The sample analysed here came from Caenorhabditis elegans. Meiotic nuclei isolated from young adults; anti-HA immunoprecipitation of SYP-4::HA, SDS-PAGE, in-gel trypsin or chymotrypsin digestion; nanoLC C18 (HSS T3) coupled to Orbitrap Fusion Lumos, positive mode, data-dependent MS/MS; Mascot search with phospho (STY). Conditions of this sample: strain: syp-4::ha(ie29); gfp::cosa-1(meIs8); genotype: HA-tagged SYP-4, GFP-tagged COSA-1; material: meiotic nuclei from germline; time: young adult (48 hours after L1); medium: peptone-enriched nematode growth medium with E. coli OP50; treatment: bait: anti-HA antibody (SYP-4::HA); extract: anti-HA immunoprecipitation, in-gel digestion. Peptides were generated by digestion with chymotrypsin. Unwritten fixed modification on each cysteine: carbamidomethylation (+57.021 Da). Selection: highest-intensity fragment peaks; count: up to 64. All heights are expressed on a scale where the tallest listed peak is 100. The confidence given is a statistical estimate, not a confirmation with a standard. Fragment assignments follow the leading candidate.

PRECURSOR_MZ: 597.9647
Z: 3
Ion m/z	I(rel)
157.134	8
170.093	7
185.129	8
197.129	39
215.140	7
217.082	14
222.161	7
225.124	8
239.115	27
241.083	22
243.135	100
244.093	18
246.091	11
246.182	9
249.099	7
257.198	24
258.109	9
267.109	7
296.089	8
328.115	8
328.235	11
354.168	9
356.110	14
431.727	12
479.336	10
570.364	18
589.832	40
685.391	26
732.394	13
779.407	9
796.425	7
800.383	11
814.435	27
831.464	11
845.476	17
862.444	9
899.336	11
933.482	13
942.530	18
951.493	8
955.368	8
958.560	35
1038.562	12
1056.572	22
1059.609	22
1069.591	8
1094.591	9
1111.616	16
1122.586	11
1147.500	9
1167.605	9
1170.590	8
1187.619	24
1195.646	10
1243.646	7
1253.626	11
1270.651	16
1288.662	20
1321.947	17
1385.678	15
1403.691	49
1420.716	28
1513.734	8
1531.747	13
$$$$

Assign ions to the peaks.
| m/z | ion |
|---|---|
| 257.20 | b2 |
| 328.24 | b3 |
| 570.36 | b5 |
| 685.39 | b6 |
| 814.44 | b7 |
| 942.53 | b8 |
| 1056.57 | b9 |
| 1187.62 | b10 |
| 1288.66 | b11 |
| 1403.69 | b12 |
| 1531.75 | b13 |
| 243.14 | y2-H2O |
| 796.43 | b7-H2O |
| 1038.56 | b9-H2O |
| 1170.59 | b10-NH3 |
| 1270.65 | b11-H2O |
| 1385.68 | b12-H2O |
| 1513.73 | b13-H2O |
| 157.13 | int(AL-CO) |
| 185.13 | int(AL) |
| 217.08 | int(TD) |
| 244.09 | int(DQ) |
| 246.09 | int(NM) |
| 258.11 | int(QE) |

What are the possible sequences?
KKALEDEKNMTDQEL 99%

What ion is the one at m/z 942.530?
Assignment for m/z 942.530: b8, i.e. the first 8 residues (KKALEDEK), charge 1+.

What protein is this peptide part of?
26S proteasome non-ATPase regulatory subunit 14 (rpn-11, O76577), residues 258 to 272.

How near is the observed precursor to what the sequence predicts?
m/z calculated: 597.9646. Resulting error: +0.1 ppm.